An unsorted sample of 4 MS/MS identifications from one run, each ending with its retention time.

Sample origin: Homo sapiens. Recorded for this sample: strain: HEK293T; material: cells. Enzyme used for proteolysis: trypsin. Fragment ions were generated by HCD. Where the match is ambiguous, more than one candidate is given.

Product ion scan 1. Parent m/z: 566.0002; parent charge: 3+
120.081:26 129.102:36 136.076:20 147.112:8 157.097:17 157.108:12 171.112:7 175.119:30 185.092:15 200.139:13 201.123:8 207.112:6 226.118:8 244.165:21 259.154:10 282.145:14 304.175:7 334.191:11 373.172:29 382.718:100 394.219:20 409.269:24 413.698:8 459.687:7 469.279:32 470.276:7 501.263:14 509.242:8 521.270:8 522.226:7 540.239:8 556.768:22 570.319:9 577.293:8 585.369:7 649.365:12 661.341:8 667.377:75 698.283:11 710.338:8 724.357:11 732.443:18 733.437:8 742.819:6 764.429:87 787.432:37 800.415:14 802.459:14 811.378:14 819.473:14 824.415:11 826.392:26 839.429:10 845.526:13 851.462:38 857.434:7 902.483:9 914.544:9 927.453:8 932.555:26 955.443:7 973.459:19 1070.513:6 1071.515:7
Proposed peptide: KKQLSFISPPTPQPK
Estimated probability: 99%
Fragment matches:
120.081 26 immonium F
129.102 36 b2^2
136.076 20 ?
147.112 8 y1
157.097 17 int(SP-CO)
157.108 12 ?
171.112 7 ?
175.119 30 ?
185.092 15 int(SP)
200.139 13 ?
201.123 8 int(LS)
207.112 6 ?
226.118 8 int(PQ)
244.165 21 y2
259.154 10 ?
282.145 14 int(SPP)
304.175 7 ?
334.191 11 y6^2
373.172 29 ?
382.718 100 y7^2
394.219 20 ?
409.269 24 ?
413.698 8 ?
459.687 7 ?
469.279 32 y4
470.276 7 ?
501.263 14 ?
509.242 8 ?
521.270 8 int(PPTPQ)
522.226 7 ?
540.239 8 ?
556.768 22 ?
570.319 9 y5
577.293 8 ?
585.369 7 b5
649.365 12 y6-H2O
661.341 8 ?
667.377 75 y6
698.283 11 ?
710.338 8 ?
724.357 11 ?
732.443 18 b6
733.437 8 ?
742.819 6 ?
764.429 87 y7
787.432 37 ?
800.415 14 ?
802.459 14 ?
811.378 14 ?
819.473 14 ?
824.415 11 ?
826.392 26 ?
839.429 10 ?
845.526 13 b7
851.462 38 y8
857.434 7 ?
902.483 9 ?
914.544 9 b8-H2O
927.453 8 ?
932.555 26 b8
955.443 7 ?
973.459 19 ?
1070.513 6 ?
1071.515 7 ?
RT (min): 67.0

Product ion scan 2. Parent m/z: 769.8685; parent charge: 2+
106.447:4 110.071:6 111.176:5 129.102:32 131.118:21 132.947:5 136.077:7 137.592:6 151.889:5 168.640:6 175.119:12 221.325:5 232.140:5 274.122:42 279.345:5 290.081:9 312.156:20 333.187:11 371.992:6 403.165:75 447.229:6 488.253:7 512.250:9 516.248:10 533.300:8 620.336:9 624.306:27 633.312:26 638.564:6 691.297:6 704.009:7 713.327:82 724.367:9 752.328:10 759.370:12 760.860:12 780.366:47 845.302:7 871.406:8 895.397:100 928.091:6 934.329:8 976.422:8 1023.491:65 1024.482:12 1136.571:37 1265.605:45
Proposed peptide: LC[+57.0215]ELKDC[+57.0215]SSLTGR
Estimated probability: 99%
Fragment matches:
106.447 4 ?
110.071 6 ?
111.176 5 ?
129.102 32 ?
131.118 21 ?
132.947 5 ?
136.077 7 ?
137.592 6 ?
151.889 5 ?
168.640 6 ?
175.119 12 y1
221.325 5 ?
232.140 5 y2
274.122 42 b2
279.345 5 ?
290.081 9 int(C[+57.0215]E)
312.156 20 ?
333.187 11 y3
371.992 6 ?
403.165 75 b3
447.229 6 ?
488.253 7 a4
512.250 9 y9^2
516.248 10 b4
533.300 8 y5
620.336 9 y6
624.306 27 y11-H2O^2
633.312 26 y11^2
638.564 6 ?
691.297 6 ?
704.009 7 ?
713.327 82 y12^2
724.367 9 ?
752.328 10 ?
759.370 12 b6
760.860 12 p-H2O^2
780.366 47 y7
845.302 7 ?
871.406 8 ?
895.397 100 y8
928.091 6 ?
934.329 8 ?
976.422 8 ?
1023.491 65 y9
1024.482 12 ?
1136.571 37 y10
1265.605 45 y11
RT (min): 50.1

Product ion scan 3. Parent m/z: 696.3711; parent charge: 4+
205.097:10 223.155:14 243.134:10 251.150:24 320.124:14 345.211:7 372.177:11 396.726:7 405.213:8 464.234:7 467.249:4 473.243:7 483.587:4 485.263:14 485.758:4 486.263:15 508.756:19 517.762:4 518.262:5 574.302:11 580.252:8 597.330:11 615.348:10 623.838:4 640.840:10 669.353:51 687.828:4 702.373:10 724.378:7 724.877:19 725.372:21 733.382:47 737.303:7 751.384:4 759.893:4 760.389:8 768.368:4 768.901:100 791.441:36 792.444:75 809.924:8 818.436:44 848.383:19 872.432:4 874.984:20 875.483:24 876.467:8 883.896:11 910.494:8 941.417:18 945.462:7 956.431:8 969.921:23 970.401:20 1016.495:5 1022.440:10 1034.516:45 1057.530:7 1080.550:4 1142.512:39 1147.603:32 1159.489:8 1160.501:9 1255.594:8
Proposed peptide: KFEPLSSSSALVAQGSLC[+57.0215]SGFRKPTK
Estimated probability: 99%
Fragment matches:
205.097 10 int(GF)
223.155 14 ?
243.134 10 ?
251.150 24 ?
320.124 14 ?
345.211 7 y3
372.177 11 ?
396.726 7 ?
405.213 8 b3
464.234 7 ?
467.249 4 ?
473.243 7 b9-H2O^2
483.587 4 ?
485.263 14 ?
485.758 4 ?
486.263 15 ?
508.756 19 b10-H2O^2
517.762 4 b10^2
518.262 5 b10^2 isotope
574.302 11 b11^2
580.252 8 ?
597.330 11 y10^2
615.348 10 b5
623.838 4 b12^2
640.840 10 y11^2
669.353 51 y12^2
687.828 4 ?
702.373 10 b6
724.378 7 y13-H2O^2
724.877 19 y13-NH3^2
725.372 21 y13-NH3^2 isotope
733.382 47 y13^2
737.303 7 ?
751.384 4 ?
759.893 4 y14-H2O^2
760.389 8 y14-NH3^2
768.368 4 ?
768.901 100 y14^2
791.441 36 ?
792.444 75 ?
809.924 8 y15-NH3^2
818.436 44 y15^2
848.383 19 ?
872.432 4 ?
874.984 20 y16^2
875.483 24 y16^2 isotope
876.467 8 ?
883.896 11 ?
910.494 8 y17^2
941.417 18 ?
945.462 7 b9-H2O
956.431 8 ?
969.921 23 ?
970.401 20 ?
1016.495 5 b10-H2O
1022.440 10 ?
1034.516 45 b10
1057.530 7 ?
1080.550 4 y9
1142.512 39 ?
1147.603 32 b11
1159.489 8 ?
1160.501 9 ?
1255.594 8 ?
RT (min): 96.4

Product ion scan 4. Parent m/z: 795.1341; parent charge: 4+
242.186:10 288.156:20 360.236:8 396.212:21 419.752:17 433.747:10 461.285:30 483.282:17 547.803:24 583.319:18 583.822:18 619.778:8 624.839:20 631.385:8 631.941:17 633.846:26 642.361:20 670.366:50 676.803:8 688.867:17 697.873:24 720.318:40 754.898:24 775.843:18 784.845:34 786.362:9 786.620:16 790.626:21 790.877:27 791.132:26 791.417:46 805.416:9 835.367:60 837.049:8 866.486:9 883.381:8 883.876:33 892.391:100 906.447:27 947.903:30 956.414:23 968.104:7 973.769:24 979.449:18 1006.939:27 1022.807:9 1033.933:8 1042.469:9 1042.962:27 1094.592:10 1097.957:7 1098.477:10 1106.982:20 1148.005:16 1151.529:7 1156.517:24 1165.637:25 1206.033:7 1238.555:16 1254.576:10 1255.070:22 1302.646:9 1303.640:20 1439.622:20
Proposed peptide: LKQYHPVVEATQNTESNSNMDC[+57.0215]GLTGKR
Estimated probability: 99%
Fragment matches:
242.186 10 b2
288.156 20 ?
360.236 8 y3
396.212 21 y7^2
419.752 17 ?
433.747 10 b7^2
461.285 30 y4
483.282 17 b8^2
547.803 24 b9^2
583.319 18 b10^2
583.822 18 b10^2 isotope
619.778 8 y11^2
624.839 20 b11-H2O^2
631.385 8 y6
631.941 17 ?
633.846 26 b11^2
642.361 20 ?
670.366 50 b5
676.803 8 y12^2
688.867 17 b12-H2O^2
697.873 24 b12^2
720.318 40 y13^2
754.898 24 b13^2
775.843 18 y14-H2O^2
784.845 34 y14^2
786.362 9 ?
786.620 16 ?
790.626 21 p-H2O^4
790.877 27 p-NH3^4
791.132 26 p-NH3^4 isotope
791.417 46 y7
805.416 9 b14^2
835.367 60 y15^2
837.049 8 ?
866.486 9 b7
883.381 8 y16-H2O^2
883.876 33 y16-NH3^2
892.391 100 y16^2
906.447 27 y8
947.903 30 y17-NH3^2
956.414 23 y17^2
968.104 7 ?
973.769 24 ?
979.449 18 y26^3
1006.939 27 y18^2
1022.807 9 ?
1033.933 8 y19-NH3^2
1042.469 9 y19^2
1042.962 27 ?
1094.592 10 b9
1097.957 7 y20-H2O^2
1098.477 10 y20-NH3^2
1106.982 20 y20^2
1148.005 16 y21-NH3^2
1151.529 7 y10
1156.517 24 y21^2
1165.637 25 b10
1206.033 7 y22^2
1238.555 16 y11
1254.576 10 y23^2
1255.070 22 y23^2 isotope
1302.646 9 ?
1303.640 20 ?
1439.622 20 y13
RT (min): 58.7